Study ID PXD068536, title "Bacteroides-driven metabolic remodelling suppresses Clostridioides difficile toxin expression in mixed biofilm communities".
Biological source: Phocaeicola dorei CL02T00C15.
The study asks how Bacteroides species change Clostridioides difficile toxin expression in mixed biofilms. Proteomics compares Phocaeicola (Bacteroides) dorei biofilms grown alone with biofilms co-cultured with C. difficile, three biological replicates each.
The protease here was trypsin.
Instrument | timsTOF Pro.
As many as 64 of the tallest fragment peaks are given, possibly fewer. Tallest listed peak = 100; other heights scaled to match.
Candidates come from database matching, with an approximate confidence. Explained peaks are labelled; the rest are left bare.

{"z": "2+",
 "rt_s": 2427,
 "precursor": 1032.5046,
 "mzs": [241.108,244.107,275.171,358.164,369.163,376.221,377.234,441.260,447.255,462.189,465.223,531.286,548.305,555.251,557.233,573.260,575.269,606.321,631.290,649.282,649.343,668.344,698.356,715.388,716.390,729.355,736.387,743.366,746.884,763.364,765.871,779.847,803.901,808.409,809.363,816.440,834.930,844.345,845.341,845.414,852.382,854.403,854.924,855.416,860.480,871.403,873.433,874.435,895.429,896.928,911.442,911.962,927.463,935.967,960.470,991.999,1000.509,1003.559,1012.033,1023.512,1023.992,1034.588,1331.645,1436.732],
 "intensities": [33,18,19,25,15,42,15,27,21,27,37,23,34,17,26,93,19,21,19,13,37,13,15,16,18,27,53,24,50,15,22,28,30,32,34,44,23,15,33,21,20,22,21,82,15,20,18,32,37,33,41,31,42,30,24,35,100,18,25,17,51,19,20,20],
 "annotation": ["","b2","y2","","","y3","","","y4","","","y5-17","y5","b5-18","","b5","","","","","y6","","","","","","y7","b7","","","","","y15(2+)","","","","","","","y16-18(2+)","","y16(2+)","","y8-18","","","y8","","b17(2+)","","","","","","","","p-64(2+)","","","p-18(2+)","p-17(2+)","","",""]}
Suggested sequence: WGITDGLM[+15.9949]TTVHSTTATQK 0.99
PTMs: oxidation on M8
Calculated monoisotopic mass: 2062.9994 Da
Bond coverage: 12 of 18
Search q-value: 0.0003
Protein: Glyceraldehyde-3-phosphate dehydrogenase (gap, A0A076J4V9)
Protein's organism: Phocaeicola dorei
Measured neutral mass: 2062.995 Da